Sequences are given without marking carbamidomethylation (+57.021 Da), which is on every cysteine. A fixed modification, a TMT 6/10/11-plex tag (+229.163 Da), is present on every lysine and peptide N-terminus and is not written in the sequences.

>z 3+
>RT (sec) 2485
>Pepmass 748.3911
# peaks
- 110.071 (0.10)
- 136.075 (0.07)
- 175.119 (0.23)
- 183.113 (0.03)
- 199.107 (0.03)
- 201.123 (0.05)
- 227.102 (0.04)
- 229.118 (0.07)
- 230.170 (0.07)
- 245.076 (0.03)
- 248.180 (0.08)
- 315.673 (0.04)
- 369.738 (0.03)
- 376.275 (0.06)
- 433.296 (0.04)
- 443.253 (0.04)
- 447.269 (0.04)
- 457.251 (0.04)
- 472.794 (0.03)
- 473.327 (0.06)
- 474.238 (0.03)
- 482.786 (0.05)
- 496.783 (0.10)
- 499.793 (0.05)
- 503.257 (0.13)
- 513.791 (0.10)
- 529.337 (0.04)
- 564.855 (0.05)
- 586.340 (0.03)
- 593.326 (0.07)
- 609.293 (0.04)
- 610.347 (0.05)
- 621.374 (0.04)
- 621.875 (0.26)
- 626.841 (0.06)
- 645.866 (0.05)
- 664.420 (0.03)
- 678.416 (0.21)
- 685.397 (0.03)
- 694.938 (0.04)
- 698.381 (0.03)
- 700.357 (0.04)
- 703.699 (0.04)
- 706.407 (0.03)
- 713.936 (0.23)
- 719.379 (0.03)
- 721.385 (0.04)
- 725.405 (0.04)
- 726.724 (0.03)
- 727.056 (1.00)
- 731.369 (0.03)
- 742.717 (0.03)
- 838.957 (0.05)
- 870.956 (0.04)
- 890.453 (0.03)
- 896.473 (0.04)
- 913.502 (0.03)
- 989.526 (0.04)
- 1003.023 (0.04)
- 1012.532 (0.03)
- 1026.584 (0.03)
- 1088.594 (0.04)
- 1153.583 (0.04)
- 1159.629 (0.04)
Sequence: EDRPSVIPEM(ox)LLDNVDR [0.99]
Mods: oxidation on M10
Chemical formula: C92[13C]4H160N25[15N]O33S
Bonds covered: 9 of 16
Precursor neutral mass: 2242.151 Da
Assigned peaks:
175.119: y1
230.170: tag ion
315.673: b3 2+
457.251: b6 2+
474.238: b2
503.257: y4
513.791: b7 2+
609.293: y10 2+
626.841: b9 2+
700.357: b10 2+
727.056: precursor-CH4SO 3+
731.369: y6
742.717: precursor-NH3 3+
870.956: b13 2+
896.473: b6-NH3
913.502: b6
1026.584: b7
1153.583: y10-CH4SO

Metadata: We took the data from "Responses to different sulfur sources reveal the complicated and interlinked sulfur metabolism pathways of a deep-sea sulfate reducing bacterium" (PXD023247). Sample organism: Oceanidesulfovibrio marinus. Sample details: run type: fraction series; strain: CS1; material: cells. Enzyme: trypsin. Acquired on Q Exactive Plus with HCD.